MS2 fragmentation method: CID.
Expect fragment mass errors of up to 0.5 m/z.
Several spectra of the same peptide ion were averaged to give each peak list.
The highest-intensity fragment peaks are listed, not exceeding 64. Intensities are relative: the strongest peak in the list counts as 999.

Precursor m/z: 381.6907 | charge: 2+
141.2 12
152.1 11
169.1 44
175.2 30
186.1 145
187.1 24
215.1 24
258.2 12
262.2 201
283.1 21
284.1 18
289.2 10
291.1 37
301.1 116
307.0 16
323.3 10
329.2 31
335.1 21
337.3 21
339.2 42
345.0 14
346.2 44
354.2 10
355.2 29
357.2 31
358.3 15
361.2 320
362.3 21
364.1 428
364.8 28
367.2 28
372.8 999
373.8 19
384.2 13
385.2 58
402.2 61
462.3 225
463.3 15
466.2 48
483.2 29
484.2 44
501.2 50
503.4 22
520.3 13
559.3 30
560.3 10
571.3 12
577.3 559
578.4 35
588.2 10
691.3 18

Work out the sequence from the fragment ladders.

Precursor: m/z 381.6907; charge: 2+; neutral mass: 761.367 Da.

In the y series, reading runs from the C-terminus and begins at water plus a proton (19.018):
y1 175.2: +156.2 = R
y2 262.2: +87.0 = S
y3 361.2: +99.0 = V
y4 462.3: +101.1 = T
y5 577.3: +115.0 = D
Step from the final y ion to the whole peptide (MH+): 185.1 = maybe A + N, or G + K/Q; order not shown

Stepping through the b ions from the N-terminus, beginning from a proton (1.007):
b2 186.1: +185.1 = maybe A + N, or G + K/Q; order not shown
b3 301.1: +115.0 = D
b4 402.2: +101.1 = T
b5 501.2: +99.0 = V
Spacing between the final b ion and MH+ minus water: 243.2 = maybe D + K/Q, or E + N, or G + W, or R + S; order not shown

These steps get as far as <185.1>DTVSR, leaving the gaps open.

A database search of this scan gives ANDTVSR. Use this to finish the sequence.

185.1: AN, 185.080 by calculation
Peptide mass: 761.367 Da (calculated).

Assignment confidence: 0.99
Labelled peaks:
ion	m/z
y1	175.2
y2	262.2
y3	361.2
y4	462.3
y5	577.3
y6^2+	346.2
b2	186.1
b3	301.1
b4	402.2
b5	501.2
y5-H2O	559.3
b2-NH3	169.1
b3-H2O	283.1
b4-NH3	385.2
b5-H2O	483.2
b5-NH3	484.2
parent-H2O^2+	372.8
y3 13C	362.3
y4 13C	463.3
y5 13C	578.4